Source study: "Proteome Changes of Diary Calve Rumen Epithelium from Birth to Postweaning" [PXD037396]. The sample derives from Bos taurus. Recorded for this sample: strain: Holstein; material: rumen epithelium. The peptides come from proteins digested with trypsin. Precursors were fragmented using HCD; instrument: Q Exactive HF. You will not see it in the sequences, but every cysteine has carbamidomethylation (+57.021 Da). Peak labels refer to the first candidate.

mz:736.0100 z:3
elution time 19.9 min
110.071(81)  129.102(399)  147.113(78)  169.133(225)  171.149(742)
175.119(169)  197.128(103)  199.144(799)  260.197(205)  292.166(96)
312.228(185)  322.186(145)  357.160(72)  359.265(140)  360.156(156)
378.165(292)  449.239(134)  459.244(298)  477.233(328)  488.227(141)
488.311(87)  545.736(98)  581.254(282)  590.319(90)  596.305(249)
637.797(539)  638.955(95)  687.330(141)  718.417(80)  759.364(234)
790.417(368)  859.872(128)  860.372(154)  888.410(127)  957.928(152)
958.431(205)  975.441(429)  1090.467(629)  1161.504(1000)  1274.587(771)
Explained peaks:
790.417 y6+
958.431 y15++ isotope
175.119 y1+
860.372 y13++ isotope
957.928 y15++
859.872 y13++
292.166 b2+
638.955 y15+++
110.071 H immonium
Top hit: YKPVCN(deam)QVECHPYLNQR
Probability correct: 0.60
Other contenders: YKPVCNQ(deam)VECHPYLNQR (confidence 0.15); another sequence or form (confidence 0.25)
Positional isomers that this scan does not fully resolve.
Neutral mass: 2205.008 Da